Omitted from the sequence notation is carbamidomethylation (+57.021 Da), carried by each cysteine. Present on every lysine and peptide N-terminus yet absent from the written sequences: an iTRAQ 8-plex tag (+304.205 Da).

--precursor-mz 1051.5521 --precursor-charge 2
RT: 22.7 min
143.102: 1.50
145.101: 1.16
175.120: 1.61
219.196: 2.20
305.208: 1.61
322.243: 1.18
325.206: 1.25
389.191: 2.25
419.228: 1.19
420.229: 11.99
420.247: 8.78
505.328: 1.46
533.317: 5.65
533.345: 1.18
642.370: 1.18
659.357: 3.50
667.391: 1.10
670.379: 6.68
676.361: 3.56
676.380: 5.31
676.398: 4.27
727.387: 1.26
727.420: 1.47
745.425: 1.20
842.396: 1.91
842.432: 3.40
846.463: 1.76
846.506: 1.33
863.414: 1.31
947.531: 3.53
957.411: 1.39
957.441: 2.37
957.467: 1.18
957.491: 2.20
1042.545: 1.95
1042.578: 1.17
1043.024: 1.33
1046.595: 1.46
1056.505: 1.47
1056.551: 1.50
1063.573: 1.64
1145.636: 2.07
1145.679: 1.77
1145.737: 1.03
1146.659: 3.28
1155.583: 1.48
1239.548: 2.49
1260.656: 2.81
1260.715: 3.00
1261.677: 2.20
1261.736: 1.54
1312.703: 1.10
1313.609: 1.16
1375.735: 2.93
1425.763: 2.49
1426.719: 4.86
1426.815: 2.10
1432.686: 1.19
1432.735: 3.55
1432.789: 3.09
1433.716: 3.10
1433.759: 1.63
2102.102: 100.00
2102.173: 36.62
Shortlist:
* DIHGN[+0.9840]DVVTGIPYQIR (confident, 98%)
Calculated mass: 2101.1111 Da; Intensity explained: 61%; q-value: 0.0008; Order not shown by the fragments: G10-I11, P12-I15
Ion assignments:
143.102: 1.50 [n/a]
145.101: 1.16 [n/a]
175.120: 1.61 [y1]
219.196: 2.20 [n/a]
305.208: 1.61 [cleaved tag]
322.243: 1.18 [n/a]
325.206: 1.25 [n/a]
389.191: 2.25 [n/a]
419.228: 1.19 [n/a]
420.229: 11.99 [n/a]
420.247: 8.78 [b1]
505.328: 1.46 [a2]
533.317: 5.65 [b2]
533.345: 1.18 [n/a]
642.370: 1.18 [a3]
659.357: 3.50 [y5-NH3]
667.391: 1.10 [n/a]
670.379: 6.68 [b3]
676.361: 3.56 [n/a]
676.380: 5.31 [y5]
676.398: 4.27 [n/a]
727.387: 1.26 [n/a]
727.420: 1.47 [b4]
745.425: 1.20 [n/a]
842.396: 1.91 [n/a]
842.432: 3.40 [b5]
846.463: 1.76 [y7]
846.506: 1.33 [n/a]
863.414: 1.31 [n/a]
947.531: 3.53 [y8]
957.411: 1.39 [n/a]
957.441: 2.37 [n/a]
957.467: 1.18 [b6]
957.491: 2.20 [n/a]
1042.545: 1.95 [p-H2O++]
1042.578: 1.17 [n/a]
1043.024: 1.33 [p-NH3++]
1046.595: 1.46 [y9]
1056.505: 1.47 [b7]
1056.551: 1.50 [n/a]
1063.573: 1.64 [n/a]
1145.636: 2.07 [n/a]
1145.679: 1.77 [y10]
1145.737: 1.03 [n/a]
1146.659: 3.28 [n/a]
1155.583: 1.48 [b8]
1239.548: 2.49 [n/a]
1260.656: 2.81 [n/a]
1260.715: 3.00 [y11]
1261.677: 2.20 [n/a]
1261.736: 1.54 [y11 M+1]
1312.703: 1.10 [n/a]
1313.609: 1.16 [n/a]
1375.735: 2.93 [y12]
1425.763: 2.49 [n/a]
1426.719: 4.86 [b11]
1426.815: 2.10 [n/a]
1432.686: 1.19 [n/a]
1432.735: 3.55 [y13]
1432.789: 3.09 [n/a]
1433.716: 3.10 [y13 M+1]
1433.759: 1.63 [y13 M+1]
2102.102: 100.00 [p]
2102.173: 36.62 [n/a]

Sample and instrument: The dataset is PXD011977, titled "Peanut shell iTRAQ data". Organism(s): Arachis hypogaea. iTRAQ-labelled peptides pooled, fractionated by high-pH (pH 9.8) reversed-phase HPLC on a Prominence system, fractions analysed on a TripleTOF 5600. Sample details: run type: fraction series; material: shell; extract: high-pH reversed-phase peptide fraction; itraq channels: mixed treatment conditions. The sample was digested using trypsin. Acquisition was done on TripleTOF 5600.